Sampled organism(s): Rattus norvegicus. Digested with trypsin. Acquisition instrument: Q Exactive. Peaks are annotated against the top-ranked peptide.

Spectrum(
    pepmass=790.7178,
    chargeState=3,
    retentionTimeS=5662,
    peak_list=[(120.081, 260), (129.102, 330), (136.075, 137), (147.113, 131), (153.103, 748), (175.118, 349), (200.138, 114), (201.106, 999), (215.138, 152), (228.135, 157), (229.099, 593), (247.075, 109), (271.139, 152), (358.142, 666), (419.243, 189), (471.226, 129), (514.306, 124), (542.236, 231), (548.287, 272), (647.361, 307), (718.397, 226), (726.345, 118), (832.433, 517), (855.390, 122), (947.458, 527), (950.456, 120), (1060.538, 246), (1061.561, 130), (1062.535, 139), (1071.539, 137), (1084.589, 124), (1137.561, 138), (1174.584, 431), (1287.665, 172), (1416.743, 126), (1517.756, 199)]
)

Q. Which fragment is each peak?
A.
  175.118 y1 +R
  419.243 y3 +MI
  548.287 y4 +E
  647.361 y5 +V
  718.397 y6 +A
  832.433 y7 +N
  947.458 y8 +D
  1060.538 y9 +L
  1174.584 y10 +N
  1287.665 y11 +I
  1517.756 y13 +TE
  950.456 y17++
  1071.539 y19++ +EI
  229.099 b2 +PM
  358.142 b3 +E
  471.226 b4 +I
  542.236 b10++
  1062.535 y19-H2O++
  201.106 a2
  200.138 internal-IN-CO
  228.135 internal-IN

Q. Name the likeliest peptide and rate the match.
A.
1. PMEISGTHTEINLDNAVEMIR | 0.99

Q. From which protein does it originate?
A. proton-translocating NAD(P)(+) transhydrogenase (Nnt, A0A8I6A0P0), residues 957 to 977.